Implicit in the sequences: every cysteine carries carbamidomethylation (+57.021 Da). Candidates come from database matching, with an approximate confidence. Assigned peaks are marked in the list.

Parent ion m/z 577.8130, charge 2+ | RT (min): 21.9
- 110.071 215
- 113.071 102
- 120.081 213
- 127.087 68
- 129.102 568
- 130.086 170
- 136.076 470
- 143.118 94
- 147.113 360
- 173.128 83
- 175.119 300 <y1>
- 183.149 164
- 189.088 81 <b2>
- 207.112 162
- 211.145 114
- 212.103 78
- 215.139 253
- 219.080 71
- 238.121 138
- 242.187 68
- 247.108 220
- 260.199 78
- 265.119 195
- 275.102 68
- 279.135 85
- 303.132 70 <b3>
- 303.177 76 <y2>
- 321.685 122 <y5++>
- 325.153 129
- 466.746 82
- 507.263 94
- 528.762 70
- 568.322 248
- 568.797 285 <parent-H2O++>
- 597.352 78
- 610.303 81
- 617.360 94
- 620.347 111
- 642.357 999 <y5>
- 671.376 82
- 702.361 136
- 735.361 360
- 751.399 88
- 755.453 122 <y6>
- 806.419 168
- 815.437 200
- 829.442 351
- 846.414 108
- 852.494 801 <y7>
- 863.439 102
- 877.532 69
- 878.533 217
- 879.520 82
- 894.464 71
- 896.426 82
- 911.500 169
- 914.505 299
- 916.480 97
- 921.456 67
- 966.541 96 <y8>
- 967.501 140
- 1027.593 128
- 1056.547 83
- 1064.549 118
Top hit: TSNPLPLEQR (confidence 0.99)
Share of listed intensity explained: 26%; Bond coverage: 6 of 9; Order not fixed by the main ion series: T1-S2, P6-E8

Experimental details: Sample source (organism): Scophthalmus maximus. Sample details: material: liver lipid droplets; time: 48 hours post-injection; treatment: PBS injection (control). Digest: trypsin. Instrument and fragmentation method: Q Exactive HF, HCD.